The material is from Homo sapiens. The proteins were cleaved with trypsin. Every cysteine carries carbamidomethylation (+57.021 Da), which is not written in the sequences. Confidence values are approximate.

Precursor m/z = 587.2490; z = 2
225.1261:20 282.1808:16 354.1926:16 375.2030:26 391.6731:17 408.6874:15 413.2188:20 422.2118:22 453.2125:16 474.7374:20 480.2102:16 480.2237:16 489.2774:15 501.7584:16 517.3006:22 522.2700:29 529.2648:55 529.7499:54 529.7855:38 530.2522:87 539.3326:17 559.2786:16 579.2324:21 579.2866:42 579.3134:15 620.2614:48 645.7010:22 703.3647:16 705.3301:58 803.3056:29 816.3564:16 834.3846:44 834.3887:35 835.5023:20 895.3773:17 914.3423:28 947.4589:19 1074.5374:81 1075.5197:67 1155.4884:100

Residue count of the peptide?
The peptide has 10 residues.

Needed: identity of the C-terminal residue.
Residue: arginine (R).

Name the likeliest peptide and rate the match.
QLES(+79.97)GGFEAR, probability 0.99

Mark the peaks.
225.1261 = b2-NH3; 375.2030 = y3; 522.2700 = y4; 579.2866 = y5; 705.3301 = y7-H3PO4; 803.3056 = y7; 834.3846 = y8-H3PO4; 914.3423 = y8-H2O; 947.4589 = y9-H3PO4

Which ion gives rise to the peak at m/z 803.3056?
The m/z 803.3056 peak is y7, meaning the last 7 residues (SGGFEAR), charge 1+.